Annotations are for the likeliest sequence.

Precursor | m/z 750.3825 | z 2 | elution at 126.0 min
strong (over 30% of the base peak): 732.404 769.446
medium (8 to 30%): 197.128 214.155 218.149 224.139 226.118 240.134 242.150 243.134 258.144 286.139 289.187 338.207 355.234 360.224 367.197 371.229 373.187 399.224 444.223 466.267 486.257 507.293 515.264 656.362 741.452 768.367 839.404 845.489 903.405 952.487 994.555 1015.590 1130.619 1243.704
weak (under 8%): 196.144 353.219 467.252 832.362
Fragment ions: y3 at 367.20, y8 at 832.36, y9 at 903.41, b2 at 242.15, b3 at 355.23, y8-CH4SO at 768.37, y9-CH4SO at 839.40, y10-CH4SO at 952.49, b2-H2O at 224.14, b3-NH3 at 338.21, b4-H2O at 466.27, b4-NH3 at 467.25, a2 at 214.16
Candidate peptides: {"QLLEIAGGM(ox)GFGYK": 0.90}
Modified residues: oxidation on M9 | Calculated mass: 1498.7490 Da | Mass error: +1.0 ppm | Backbone bonds with an ion: 5 of 13 | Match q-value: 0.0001 | Protein: Sulfide-quinone reductase, putative (CT0876, Q8KE17) | Protein positions: 230-243 | Residues the ladder does not order: Q1-L2, E4-I5, G7-F11, G12-K14
Likely also present: KEIDGLIPQFAAAK, 2+, precursor 750.92. Ions: y2 at 218.15, b2 at 258.14, y3 at 289.19, y4 at 360.22, b3 at 371.23, b4 at 486.26, y5 at 507.29, b6 at 656.36, y7 at 732.40, b7 at 769.45, y8 at 845.49, b9 at 994.56, y10 at 1015.59, y11 at 1130.62, y12 at 1243.70

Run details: This sample is of Chlorobaculum tepidum TLS origin. Protein digestion was performed with trypsin. Precursor fragmentation: HCD.